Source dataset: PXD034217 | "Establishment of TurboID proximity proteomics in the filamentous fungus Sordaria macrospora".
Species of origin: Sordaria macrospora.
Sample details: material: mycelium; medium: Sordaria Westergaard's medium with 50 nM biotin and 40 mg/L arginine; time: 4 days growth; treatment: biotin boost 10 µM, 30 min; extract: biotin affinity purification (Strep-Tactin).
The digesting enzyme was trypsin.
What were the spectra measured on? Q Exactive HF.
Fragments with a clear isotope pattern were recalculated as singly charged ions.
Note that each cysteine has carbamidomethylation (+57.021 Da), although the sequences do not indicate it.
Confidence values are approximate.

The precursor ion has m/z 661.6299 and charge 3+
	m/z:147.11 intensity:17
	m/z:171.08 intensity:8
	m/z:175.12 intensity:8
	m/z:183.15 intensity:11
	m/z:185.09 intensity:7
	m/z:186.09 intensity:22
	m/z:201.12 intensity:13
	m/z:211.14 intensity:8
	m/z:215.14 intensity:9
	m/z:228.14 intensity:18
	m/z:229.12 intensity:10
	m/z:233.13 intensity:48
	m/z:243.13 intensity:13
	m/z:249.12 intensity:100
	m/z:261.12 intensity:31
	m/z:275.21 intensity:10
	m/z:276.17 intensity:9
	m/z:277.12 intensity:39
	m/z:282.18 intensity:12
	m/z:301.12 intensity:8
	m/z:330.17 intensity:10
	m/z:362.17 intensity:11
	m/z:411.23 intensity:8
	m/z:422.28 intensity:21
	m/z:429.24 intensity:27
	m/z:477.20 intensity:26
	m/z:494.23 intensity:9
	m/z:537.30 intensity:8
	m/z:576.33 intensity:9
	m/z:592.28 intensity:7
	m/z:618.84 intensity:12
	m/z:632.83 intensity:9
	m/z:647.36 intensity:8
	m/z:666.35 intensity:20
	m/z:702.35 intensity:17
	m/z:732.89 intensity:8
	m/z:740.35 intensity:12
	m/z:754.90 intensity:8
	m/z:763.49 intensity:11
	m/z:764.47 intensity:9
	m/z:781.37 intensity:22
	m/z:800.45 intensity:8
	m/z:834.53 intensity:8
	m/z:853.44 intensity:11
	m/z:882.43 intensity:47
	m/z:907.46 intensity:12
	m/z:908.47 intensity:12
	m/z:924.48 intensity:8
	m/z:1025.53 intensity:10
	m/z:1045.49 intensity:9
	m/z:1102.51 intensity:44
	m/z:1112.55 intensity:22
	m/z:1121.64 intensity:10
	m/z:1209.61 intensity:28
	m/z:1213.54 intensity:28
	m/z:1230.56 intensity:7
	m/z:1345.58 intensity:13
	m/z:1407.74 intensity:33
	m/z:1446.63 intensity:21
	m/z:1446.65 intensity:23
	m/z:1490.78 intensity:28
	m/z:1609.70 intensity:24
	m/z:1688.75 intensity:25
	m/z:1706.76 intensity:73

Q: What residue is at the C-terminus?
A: Lysine, written K.

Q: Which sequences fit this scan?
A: FEPYTDQGYTDEDFKK [99%]

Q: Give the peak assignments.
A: {"147.11": "y1", "275.21": "y2", "422.28": "y3", "537.30": "y4", "666.35": "y5", "781.37": "y6", "882.43": "y7", "1045.49": "y8", "1102.51": "y9", "1230.56": "y10", "1345.58": "y11", "1446.63": "y12", "1609.70": "y13", "1706.76": "y14", "277.12": "b2", "1213.54": "y10-NH3", "1688.75": "y14-H2O", "249.12": "a2", "233.13": "int(PY-CO)", "261.12": "int(PY)", "276.17": "int(FK)", "301.12": "int(DQG)", "362.17": "int(PYT)", "477.20": "int(PYTD)"}

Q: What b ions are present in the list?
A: b2.

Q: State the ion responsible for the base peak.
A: m/z 249.12 is a2: the first 2 residues (FE), charge 1+, minus CO.